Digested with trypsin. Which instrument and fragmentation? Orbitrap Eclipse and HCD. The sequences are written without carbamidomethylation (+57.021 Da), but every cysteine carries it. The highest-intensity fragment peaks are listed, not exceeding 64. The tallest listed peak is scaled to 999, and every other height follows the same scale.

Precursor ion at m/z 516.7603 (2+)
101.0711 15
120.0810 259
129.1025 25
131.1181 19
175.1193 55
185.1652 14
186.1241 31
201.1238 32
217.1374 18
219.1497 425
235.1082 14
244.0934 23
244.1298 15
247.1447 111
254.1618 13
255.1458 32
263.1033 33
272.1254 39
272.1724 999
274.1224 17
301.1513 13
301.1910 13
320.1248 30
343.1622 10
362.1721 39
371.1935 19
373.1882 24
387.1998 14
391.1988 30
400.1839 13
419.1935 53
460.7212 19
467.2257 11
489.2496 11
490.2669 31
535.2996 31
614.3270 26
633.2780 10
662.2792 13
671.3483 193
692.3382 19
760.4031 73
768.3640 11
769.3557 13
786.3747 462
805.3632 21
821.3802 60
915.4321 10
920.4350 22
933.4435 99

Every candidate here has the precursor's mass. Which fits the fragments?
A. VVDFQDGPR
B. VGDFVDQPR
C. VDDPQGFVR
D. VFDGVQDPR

Select D (VFDGVQDPR). Matched b and y ions by option: 4 for A, 8 for B, 3 for C and 11 for D.

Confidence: very high, 99%
Matched peaks:
m/z 175.1193: y1
m/z 272.1724: y2
m/z 387.1998: y3
m/z 614.3270: y5
m/z 671.3483: y6
m/z 786.3747: y7
m/z 933.4435: y8
m/z 467.2257: y8²⁺
m/z 247.1447: b2
m/z 362.1721: b3
m/z 419.1935: b4
m/z 254.1618: y2-H2O
m/z 255.1458: y2-NH3
m/z 768.3640: y7-H2O
m/z 769.3557: y7-NH3
m/z 915.4321: y8-H2O
m/z 219.1497: a2
m/z 391.1988: a4
m/z 235.1082: int. FD-CO
m/z 244.0934: int. QD
m/z 263.1033: int. FD
m/z 272.1254: int. DGV
m/z 320.1248: int. FDG
m/z 343.1622: int. VQD
m/z 400.1839: int. DGVQ
m/z 101.0711: imm Q
m/z 120.0810: imm F